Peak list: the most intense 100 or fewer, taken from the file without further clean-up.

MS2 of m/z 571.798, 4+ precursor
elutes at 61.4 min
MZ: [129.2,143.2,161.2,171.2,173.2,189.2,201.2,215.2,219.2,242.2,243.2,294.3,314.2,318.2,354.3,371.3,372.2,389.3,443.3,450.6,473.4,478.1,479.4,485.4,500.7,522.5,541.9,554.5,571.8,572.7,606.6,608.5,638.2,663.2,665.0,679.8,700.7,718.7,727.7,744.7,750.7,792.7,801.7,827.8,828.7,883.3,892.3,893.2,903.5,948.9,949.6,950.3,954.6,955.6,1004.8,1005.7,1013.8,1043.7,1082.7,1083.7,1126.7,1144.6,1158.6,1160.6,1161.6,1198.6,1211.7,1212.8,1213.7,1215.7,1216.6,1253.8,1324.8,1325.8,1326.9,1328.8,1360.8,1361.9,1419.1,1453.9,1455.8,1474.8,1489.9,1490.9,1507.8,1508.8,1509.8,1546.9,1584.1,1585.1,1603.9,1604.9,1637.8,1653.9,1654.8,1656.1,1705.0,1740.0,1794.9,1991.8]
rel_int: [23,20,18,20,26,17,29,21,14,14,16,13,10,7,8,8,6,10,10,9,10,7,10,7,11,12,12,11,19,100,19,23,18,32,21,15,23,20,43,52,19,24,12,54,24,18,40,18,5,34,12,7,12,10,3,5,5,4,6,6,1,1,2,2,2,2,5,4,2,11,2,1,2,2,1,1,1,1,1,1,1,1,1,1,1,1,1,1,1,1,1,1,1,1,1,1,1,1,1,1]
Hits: {"STAELEAEELEKLQQYKFK": "high, 99%"}
Formula: C102H162N24O35; Theoretical neutral mass: 2283.1634 Da; Share of listed intensity explained: 35%; Source protein: Targeting protein for Xklp2 (TPX2, Q9ULW0); Species: Homo sapiens; Precursor neutral mass: 2283.163 Da
Annotation:
- 129.2: y1-H2O
- 161.2: a2
- 189.2: b2
- 242.2: b3-H2O
- 294.3: y2
- 371.3: b4-H2O
- 389.3: b4
- 478.1: y7++
- 479.4: y11-H2O+++
- 485.4: y11+++
- 541.9: y8++
- 606.6: y9++
- 663.2: y10++
- 727.7: y11++
- 827.8: y13++
- 892.3: y14++
- 948.9: y15++
- 954.6: y7
- 1004.8: y16-NH3++
- 1082.7: y8
- 1211.7: y9
- 1212.8: y9 iso1
- 1324.8: y10
- 1325.8: y10 iso1
- 1453.9: y11
- 1653.9: y13
- 1654.8: y13 iso1

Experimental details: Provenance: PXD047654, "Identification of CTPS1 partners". Species sampled: Homo sapiens. Sample conditions: strain: HEK293T; material: cells; extract: GFP-Trap immunoprecipitate, on-bead tryptic digest. The peptides come from proteins digested with trypsin. The instrument was Orbitrap Fusion, and the fragmentation method was HCD. Expect fragment mass errors of up to 0.5 m/z.